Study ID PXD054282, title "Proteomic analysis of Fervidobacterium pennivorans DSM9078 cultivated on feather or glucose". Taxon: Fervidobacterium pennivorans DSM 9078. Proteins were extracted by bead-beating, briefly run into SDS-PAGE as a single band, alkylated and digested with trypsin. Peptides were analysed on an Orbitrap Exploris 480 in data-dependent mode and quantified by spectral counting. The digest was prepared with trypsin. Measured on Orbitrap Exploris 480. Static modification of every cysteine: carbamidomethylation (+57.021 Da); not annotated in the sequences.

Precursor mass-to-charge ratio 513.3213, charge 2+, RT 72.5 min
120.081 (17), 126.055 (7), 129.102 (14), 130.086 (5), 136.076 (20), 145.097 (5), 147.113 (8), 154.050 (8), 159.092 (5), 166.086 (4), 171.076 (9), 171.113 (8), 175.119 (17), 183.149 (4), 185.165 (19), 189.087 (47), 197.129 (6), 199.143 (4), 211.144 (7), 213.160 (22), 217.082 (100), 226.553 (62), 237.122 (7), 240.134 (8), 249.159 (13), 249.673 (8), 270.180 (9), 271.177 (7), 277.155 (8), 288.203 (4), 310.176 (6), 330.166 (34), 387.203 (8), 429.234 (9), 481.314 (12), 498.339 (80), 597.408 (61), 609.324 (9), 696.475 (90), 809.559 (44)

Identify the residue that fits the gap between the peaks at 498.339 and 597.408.
The observed gap, 99.069, agrees with the residue mass of valine (V), 99.068.

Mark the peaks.
b(2) 217.082, y(6) 696.475, y(4) 498.339, y(5) 597.408, a(2) 189.087, y(7) 809.559, b(3) 330.166, IV internal 213.160, IV-CO internal 185.165, y(1) 175.119, y(4)-NH3 481.314, b(4) 429.234, y(4)²⁺ 249.673, y(2)-NH3 271.177, PI internal 211.144, VP internal 197.129, y(2) 288.203, PI-CO internal 183.149, VV internal 199.143

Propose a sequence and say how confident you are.
- SEIVVPILR [high, 99%]

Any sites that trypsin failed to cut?
There are none.

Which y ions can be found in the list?
y1, y2, y4, y5, y6 and y7.

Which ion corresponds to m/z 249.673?
m/z 249.673 is due to y(4)²⁺, that is, the last 4 residues (PILR), charge 2+.

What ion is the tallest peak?
The ion b(2) accounts for m/z 217.082: the first 2 residues (SE), charge 1+.